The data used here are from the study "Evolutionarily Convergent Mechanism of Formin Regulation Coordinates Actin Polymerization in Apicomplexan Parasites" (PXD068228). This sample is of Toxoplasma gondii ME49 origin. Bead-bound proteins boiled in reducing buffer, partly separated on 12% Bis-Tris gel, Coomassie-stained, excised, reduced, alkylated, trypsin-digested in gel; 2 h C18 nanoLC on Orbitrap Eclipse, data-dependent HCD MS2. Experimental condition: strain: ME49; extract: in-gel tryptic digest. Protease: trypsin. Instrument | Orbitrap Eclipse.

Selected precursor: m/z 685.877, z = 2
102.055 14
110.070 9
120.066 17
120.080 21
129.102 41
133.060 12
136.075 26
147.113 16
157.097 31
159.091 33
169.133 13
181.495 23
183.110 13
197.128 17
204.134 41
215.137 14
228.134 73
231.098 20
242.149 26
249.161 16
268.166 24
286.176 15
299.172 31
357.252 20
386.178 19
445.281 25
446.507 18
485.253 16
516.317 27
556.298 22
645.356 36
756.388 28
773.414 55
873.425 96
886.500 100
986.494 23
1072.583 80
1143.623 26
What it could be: {"GVAAWLQEAGALGK": "very high, 99%"}
Mods: none | Monoisotopic mass: 1369.7354 Da | Measured neutral mass: 1369.739 Da
Fragment matches: 886.50 [y9]; 1072.58 [y10]; 228.13 [b3]; 773.41 [y8]; 129.10 [a2]; 204.13 [y2]; 645.36 [y7]; 159.09 [W immonium]; 299.17 [b4]; 157.10 [b2]; 756.39 [y8-NH3]; 516.32 [y6]; 1143.62 [y11]; 242.15 [int. LQ]; 445.28 [y5]; 485.25 [b5]; 147.11 [y1]; 102.06 [E immonium]